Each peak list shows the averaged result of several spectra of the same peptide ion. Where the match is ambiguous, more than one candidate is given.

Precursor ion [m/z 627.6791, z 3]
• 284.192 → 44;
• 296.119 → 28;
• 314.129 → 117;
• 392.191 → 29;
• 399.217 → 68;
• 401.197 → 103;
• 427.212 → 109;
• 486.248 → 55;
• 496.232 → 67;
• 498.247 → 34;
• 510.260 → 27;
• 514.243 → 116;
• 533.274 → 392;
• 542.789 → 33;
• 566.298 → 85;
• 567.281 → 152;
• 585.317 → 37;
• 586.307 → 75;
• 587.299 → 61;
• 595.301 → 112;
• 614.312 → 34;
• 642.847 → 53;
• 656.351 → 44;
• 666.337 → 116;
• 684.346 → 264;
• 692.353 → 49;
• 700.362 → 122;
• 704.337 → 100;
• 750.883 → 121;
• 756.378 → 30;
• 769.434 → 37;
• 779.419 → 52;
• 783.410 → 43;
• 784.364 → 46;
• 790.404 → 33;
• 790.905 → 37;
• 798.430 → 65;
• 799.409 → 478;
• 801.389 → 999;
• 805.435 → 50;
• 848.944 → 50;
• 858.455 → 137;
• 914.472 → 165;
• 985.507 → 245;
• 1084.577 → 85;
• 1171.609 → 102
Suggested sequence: ALVPTDLSVAIPHGTYAR
Confidence in the match: confident
Other possibilities: nothing close
Modifications: none
Theoretical neutral mass: 1880.0156 Da
Intensity explained: 75%
Cleavages seen: 13 of 17
Peaks accounted for: 510.260 y4 | 567.281 y5 | 704.337 y6 | 801.389 y7 | 401.197 y7^2+ | 914.472 y8 | 985.507 y9 | 1084.577 y10 | 542.789 y10^2+ | 1171.609 y11 | 586.307 y11^2+ | 642.847 y12^2+ | 700.362 y13^2+ | 750.883 y14^2+ | 799.409 y15^2+ | 533.274 y15^3+ | 848.944 y16^2+ | 566.298 y16^3+ | 284.192 b3 | 392.191 y3-17 | 784.364 y7-17 | 790.404 y15-18^2+ | 779.419 b8-18 | 296.119 internal PTD-18 | 314.129 internal PTD | 427.212 internal PTDL | 514.243 internal PTDLS | 790.905 y15-18^2+ isotope

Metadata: The biological material was derived from Zea mays. The fragmentation method was CID.